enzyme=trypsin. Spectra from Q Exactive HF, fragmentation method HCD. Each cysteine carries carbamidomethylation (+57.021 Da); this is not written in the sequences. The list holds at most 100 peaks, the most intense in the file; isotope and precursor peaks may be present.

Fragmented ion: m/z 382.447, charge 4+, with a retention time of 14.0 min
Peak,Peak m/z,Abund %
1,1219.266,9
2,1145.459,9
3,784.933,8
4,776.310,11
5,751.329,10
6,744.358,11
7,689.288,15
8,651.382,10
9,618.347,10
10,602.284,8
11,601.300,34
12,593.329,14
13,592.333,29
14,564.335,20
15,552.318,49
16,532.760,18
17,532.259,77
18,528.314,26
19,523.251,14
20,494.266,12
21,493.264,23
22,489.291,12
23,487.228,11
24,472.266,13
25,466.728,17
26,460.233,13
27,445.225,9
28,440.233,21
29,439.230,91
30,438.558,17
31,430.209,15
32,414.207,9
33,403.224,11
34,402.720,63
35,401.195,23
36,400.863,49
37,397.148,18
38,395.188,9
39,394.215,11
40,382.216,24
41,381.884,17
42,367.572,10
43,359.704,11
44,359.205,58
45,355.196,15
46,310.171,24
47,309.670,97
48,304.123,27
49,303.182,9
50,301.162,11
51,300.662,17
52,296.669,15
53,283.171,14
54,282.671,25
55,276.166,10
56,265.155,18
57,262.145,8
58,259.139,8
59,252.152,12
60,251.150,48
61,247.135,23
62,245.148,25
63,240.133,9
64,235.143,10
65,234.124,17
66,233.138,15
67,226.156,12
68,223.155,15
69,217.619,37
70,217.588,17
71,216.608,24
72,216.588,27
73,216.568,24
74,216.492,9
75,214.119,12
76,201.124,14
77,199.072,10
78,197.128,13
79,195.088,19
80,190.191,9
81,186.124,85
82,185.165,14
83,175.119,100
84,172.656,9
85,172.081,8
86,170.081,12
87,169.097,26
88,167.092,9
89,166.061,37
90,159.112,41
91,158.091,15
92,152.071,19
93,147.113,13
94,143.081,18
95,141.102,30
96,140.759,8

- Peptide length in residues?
  The peptide is 14 residues long.

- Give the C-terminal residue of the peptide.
  Arginine (R).

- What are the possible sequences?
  {"NVIHGSDSVESARR": "confident"}

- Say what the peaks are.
  158.09 (y1-NH3), 175.12 (y1), 186.12 (a2), 214.12 (b2), 245.15 (y4 2+), 300.66 (y5-H2O 2+), 301.16 (y5-H2O 2+ 13C), 309.67 (y5 2+), 310.17 (y5 2+ 13C), 359.21 (y6 2+), 359.70 (y6 2+ 13C), 397.15 (internal HGSD), 400.86 (y11 3+), 401.20 (y11 3+ 13C), 402.72 (y7 2+), 403.22 (y7 2+ 13C), 438.56 (y12 3+), 460.23 (y8 2+), 472.27 (y4-NH3), 489.29 (y4), 523.25 (y10-H2O 2+), 532.26 (y10 2+), 532.76 (y10 2+ 13C)

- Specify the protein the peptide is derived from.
  Nucleoside diphosphate kinase (NME3, A5PK70), residues 132 to 145.

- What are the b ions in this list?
  b2.

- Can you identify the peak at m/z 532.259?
  m/z 532.259 is y10 2+: the last 10 residues (GSDSVESARR), charge 2+.